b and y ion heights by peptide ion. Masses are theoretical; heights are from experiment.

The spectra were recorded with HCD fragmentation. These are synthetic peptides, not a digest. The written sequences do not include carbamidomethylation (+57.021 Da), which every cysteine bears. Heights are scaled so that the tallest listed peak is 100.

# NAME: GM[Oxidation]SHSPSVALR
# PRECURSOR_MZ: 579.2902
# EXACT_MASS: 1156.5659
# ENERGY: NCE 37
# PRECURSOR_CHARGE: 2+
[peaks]
175.119|20 y1
205.064|7 b2
288.203|3 y2
292.096|2 b3
359.240|5 y3
429.155|5 b4
433.746|11 y8++
435.692|3 b9++
458.309|3 y4
477.262|5 y9++
516.187|6 b5
545.341|5 y5
550.779|1 y10++
642.393|100 y6
729.425|72 y7
799.340|1 b8
866.484|11 y8
870.377|3 b9
953.516|13 y9
END

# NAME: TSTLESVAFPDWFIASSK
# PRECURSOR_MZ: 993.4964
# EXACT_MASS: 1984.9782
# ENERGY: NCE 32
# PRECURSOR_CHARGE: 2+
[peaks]
147.113|4 y1
189.087|6 b2
234.145|6 y2
290.135|16 b3
321.177|15 y3
392.214|35 y4
403.219|9 b4
505.298|29 y5
532.261|8 b5
599.301|3 y10++
619.293|4 b6
652.366|23 y6
684.353|2 y12++
718.362|3 b7
789.399|6 b8
838.446|28 y7
936.467|2 b9
953.473|4 y8
1033.520|3 b10
1050.526|100 y9
1197.594|52 y10
1268.631|57 y11
1367.699|12 y12
1454.731|19 y13
1583.774|8 y14
END

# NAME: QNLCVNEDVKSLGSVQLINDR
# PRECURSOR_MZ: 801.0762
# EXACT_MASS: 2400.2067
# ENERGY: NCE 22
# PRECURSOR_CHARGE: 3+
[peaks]
175.119|17 y1
243.109|58 b2
290.146|8 y2
356.193|46 b3
379.711|13 y6++
404.189|40 y3
429.246|7 y7++
472.762|4 y8++
501.272|10 y9++
516.224|13 b4
517.273|58 y4
557.814|6 y10++
601.330|8 y11++
615.292|14 b5
630.357|47 y5
644.304|13 b11++
665.378|33 y12++
700.846|15 b12++
714.912|47 y13++
729.335|7 b6
729.356|7 b13++
758.416|99 y6
772.426|58 y14++
822.406|13 b15++
836.947|24 y15++
857.484|17 y7
886.436|12 b16++
893.968|100 y16++
942.978|8 b17++
943.503|66 y17++
944.516|45 y8
973.404|10 b8
999.520|4 b18++
1001.537|87 y9
1023.518|80 y18++
1072.473|11 b9
1080.060|56 y19++
1114.621|10 y10
1137.081|13 y20++
1201.654|18 y11
END

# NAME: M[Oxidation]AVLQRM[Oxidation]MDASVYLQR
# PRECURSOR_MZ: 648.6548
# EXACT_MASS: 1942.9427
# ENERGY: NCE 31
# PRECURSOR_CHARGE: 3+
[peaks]
175.119|10 y1
219.080|35 b2
318.148|43 b3
358.200|1 b6++
416.262|7 y3
431.232|2 b4
554.751|6 b9++
579.325|28 y4
678.393|11 y5
693.337|14 y11++
757.366|37 y12++
765.425|26 y6
813.908|100 y13++
836.462|21 y7
863.442|68 y14++
898.961|19 y15++
951.489|11 y8
END

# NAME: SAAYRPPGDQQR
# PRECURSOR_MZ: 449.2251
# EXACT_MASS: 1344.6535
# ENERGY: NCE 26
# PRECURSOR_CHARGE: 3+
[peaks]
159.076|15 b2
175.119|1 y1
230.114|2 b3
303.178|1 y2
350.672|1 y6++
399.199|1 y7++
431.236|3 y3
477.249|5 y8++
546.263|1 y4
549.278|1 b5
558.781|25 y9++
594.299|100 y10++
603.284|1 y5
629.818|9 y11++
700.337|1 y6
797.390|2 y7
END

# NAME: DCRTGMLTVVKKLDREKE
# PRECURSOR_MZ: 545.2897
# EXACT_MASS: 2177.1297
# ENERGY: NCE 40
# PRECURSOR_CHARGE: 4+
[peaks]
148.060|69 y1
276.065|4 b2
276.155|18 y2
281.153|5 y4++
295.621|5 b5++
361.141|5 b6++
405.198|5 y3
432.166|5 b3
448.933|9 y11+++
459.256|24 y7++
523.304|58 y8++
561.299|27 y4
572.838|56 y9++
590.235|72 b5
622.372|27 y10++
672.896|57 y11++
676.326|28 y5
721.276|100 b6
729.438|20 y12++
789.410|57 y6
834.360|21 b7
917.505|82 y7
935.407|10 b8
1045.600|30 y8
1144.668|13 y9
END